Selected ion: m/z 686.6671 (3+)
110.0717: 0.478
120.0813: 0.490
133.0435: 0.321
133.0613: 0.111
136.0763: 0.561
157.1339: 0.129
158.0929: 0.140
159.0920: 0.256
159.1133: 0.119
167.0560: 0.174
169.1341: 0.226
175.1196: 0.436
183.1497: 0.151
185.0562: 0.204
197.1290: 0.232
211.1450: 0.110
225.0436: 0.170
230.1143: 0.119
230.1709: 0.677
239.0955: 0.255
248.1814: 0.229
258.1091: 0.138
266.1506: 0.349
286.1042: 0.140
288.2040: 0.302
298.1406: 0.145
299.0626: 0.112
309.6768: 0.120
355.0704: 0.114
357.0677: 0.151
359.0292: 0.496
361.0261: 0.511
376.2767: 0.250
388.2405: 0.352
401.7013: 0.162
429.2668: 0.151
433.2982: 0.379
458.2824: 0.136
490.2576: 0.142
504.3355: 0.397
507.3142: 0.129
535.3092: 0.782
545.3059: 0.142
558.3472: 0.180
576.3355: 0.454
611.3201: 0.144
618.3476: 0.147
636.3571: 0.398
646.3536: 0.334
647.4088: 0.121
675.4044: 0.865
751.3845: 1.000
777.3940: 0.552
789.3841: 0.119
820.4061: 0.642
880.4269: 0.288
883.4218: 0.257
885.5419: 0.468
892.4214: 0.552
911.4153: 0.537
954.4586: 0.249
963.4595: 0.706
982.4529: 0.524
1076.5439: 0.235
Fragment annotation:
- 175.1196: y1 +R
- 288.2040: y2 +I
- 545.3059: y4 +QQ(+0.98)
- 646.3536: y5 +T
- 777.3940: y6 +M
- 892.4214: y7 +N(+0.98)
- 963.4595: y8 +A
- 1076.5439: y9 +L
- 388.2405: b2 +(+229.16)-GT
- 535.3092: b3 +F
- 636.3571: b4 +T
- 751.3845: b5 +D
- 911.4153: b6 +C(+57.02)
- 982.4529: b7 +A
- 158.0929: y1-NH3
- 618.3476: b4-H2O
- 507.3142: a3
- 883.4218: a6
- 954.4586: a7
- 120.0813: imm F
- 133.0435: imm C(cam)
- 230.1709: intact tag
Possible identities:
1. (+229.16)-GTFTDC(+57.02)ALAN(+0.98)MTQQ(+0.98)IR: favoured
2. (+229.16)-GTFTDC(+57.02)ALAN(+0.98)MTQ(+0.98)QIR: outside chance
Too few site-determining ions to place the modification firmly.
From protein: Collagen alpha-2(VI) chain (Col6a2, Q02788); Location: 146-161; Organism: Mus musculus; Observed mass: 2056.979 Da

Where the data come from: The sample analysed here came from Mus musculus. Sample details: strain: C57BL/6J; material: pancreatic islets.